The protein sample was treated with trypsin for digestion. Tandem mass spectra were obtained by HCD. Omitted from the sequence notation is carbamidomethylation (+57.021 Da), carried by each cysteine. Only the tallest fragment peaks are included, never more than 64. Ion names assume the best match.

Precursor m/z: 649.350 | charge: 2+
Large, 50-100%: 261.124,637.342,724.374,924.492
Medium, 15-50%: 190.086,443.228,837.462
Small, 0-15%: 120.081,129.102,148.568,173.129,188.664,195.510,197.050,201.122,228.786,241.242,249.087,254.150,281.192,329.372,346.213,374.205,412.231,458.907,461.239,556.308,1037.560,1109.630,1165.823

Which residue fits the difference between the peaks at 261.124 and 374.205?
The peaks are 113.081 apart, matching leucine or isoleucine (L/I) with residue mass 113.084.

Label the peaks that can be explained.
412.231,y3 +HQK
637.342,y6 +PGA
724.374,y7 +S
837.462,y8 +L
924.492,y9 +S
190.086,b1 +(ac)-F
261.124,b2 +A
374.205,b3 +L
461.239,b4 +S
129.102,y1-18
443.228,b4-18
556.308,b5-18
346.213,a3
173.129,int. LS-28
201.122,int. LS
120.081,imm F

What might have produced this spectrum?
(ac)-FALSLSPGAHQK - high, 99%